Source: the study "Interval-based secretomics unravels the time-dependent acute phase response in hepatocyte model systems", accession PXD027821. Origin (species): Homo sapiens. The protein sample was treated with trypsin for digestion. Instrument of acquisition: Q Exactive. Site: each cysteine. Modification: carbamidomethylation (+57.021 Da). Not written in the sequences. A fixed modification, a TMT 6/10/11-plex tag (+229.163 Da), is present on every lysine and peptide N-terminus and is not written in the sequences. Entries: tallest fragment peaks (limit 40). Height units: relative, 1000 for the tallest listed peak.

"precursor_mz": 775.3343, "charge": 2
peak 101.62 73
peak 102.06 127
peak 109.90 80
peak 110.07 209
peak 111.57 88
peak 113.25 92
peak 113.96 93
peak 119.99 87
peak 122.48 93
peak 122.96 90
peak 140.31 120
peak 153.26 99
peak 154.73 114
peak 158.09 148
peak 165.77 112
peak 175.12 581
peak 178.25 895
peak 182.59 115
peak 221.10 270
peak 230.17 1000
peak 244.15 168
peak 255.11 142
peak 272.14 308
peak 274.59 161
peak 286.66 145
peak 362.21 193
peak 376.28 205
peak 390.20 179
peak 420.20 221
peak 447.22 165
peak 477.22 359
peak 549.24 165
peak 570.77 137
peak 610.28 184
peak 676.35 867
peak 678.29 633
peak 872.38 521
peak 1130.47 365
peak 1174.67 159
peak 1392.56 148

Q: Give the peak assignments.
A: 230.17 is intact tag; 678.29 is y5; 175.12 is y1; 872.38 is b5; 1130.47 is b7; 272.14 is y2-NH3; 420.20 is y3; 362.21 is a1; 610.28 is b3; 390.20 is b1; 447.22 is b2; 549.24 is y4; 102.06 is immonium E

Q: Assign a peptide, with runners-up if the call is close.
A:
1. CGYFDEEMNR (confidence 99%)

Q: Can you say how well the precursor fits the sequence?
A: That is an error of 0.0 ppm, since the calculated m/z is 775.3343.

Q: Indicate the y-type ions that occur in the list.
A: y1, y3, y4 and y5.